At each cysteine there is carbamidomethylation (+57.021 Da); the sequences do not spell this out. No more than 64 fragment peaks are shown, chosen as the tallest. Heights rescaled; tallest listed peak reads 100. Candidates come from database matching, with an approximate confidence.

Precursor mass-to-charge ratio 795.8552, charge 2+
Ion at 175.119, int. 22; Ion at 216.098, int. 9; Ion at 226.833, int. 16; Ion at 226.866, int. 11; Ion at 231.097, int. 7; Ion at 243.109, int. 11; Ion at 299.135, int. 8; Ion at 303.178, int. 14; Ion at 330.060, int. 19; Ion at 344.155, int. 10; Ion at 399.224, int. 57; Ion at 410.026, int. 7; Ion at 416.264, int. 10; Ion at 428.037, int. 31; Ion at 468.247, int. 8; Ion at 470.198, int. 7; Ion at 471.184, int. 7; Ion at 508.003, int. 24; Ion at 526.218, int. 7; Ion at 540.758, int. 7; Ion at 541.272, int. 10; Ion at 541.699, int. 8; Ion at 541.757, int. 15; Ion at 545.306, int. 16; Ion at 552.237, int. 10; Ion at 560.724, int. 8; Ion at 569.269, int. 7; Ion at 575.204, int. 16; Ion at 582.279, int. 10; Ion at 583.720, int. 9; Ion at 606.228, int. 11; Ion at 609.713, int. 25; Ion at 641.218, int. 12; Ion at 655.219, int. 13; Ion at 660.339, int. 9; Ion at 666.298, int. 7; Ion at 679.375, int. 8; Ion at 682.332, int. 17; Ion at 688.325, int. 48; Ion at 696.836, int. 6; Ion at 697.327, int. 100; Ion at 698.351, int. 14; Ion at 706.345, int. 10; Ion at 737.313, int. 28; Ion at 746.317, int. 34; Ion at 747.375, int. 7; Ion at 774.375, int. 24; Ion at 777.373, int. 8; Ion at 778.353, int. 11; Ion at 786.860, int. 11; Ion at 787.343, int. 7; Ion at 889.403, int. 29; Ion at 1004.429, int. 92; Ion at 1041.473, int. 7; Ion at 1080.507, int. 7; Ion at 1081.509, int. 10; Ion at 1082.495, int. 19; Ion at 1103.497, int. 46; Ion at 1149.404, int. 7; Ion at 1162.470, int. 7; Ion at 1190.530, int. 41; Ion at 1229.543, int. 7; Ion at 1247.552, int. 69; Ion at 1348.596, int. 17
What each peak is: 175.119 y1, 243.109 b3, 303.178 y2, 344.155 b4, 416.264 y3, 470.198 b6-H2O, 471.184 b6-NH3, 545.306 y4, 569.269 b7-H2O, 774.375 y6, 787.343 p-NH3++, 889.403 y7, 1004.429 y8, 1103.497 y9, 1190.530 y10, 1229.543 y11-H2O, 1247.552 y11, 1348.596 y12
Possible peptides: {"AGNTGSVDDNDEIQR": 0.99}
Modifications: none
Molecular formula: C61H99N21O29
Calculated monoisotopic mass: 1589.6918 Da
Bond coverage: 11 of 14
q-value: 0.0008
Order not fixed by the main ion series: A1-N3, N10-D11

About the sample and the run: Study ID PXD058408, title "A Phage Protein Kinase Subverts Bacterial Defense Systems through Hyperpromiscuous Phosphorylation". The biological source of the sample is Escherichia coli. Sample details: material: cells. The protease used was trypsin. Fragment ions were generated by HCD.